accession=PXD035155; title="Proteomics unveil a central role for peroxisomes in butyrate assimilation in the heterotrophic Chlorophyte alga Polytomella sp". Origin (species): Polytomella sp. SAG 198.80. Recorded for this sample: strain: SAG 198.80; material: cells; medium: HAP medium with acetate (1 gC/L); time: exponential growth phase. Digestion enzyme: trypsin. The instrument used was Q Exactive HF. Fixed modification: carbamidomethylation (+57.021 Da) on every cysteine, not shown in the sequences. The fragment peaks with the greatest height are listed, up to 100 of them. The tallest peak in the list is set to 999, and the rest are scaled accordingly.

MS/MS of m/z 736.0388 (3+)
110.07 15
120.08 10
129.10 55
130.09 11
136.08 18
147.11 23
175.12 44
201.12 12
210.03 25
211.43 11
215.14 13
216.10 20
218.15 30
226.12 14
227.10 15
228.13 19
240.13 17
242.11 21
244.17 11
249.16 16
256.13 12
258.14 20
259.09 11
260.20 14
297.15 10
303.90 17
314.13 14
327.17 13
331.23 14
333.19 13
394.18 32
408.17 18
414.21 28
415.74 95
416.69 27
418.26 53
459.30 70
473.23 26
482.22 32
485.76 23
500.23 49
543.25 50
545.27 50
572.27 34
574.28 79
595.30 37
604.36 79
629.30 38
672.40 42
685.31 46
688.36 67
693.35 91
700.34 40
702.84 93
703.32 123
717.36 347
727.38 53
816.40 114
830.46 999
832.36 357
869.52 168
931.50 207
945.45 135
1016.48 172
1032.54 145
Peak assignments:
147.11,y1 +K
218.15,y2 +A
331.23,y3 +I
418.26,y4 +S
604.36,y6 +SV
830.46,y8 +PE
415.74,y8 2+
931.50,y9 +T
1032.54,y10 +T
216.10,b2 +TN
574.28,b5 +TKE
703.32,b6 +E
832.36,b7 +E
416.69,b7 2+
945.45,b8 +I
473.23,b8 2+
1016.48,b9 +A
129.10,y1-H2O
130.09,y1-NH3
201.12,y2-NH3
685.31,b6-H2O
408.17,b7-NH3 2+
500.23,b9-NH3 2+
543.25,b10-H2O 2+
629.30,b12-H2O 2+
227.10,internal-PE
240.13,internal-KE-H2O
258.14,internal-KE
259.09,internal-EE
314.13,internal-PES
Match: TNTKEEEIASATTPESVSIAK [99%]
Chemical formula: C92H156N24O38; Explained intensity: 65%; Cleavages seen: 14 of 20; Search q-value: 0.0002; Order taken from the database: T1-N2, T3-E5, S10-A11, P14-E15, S16-V17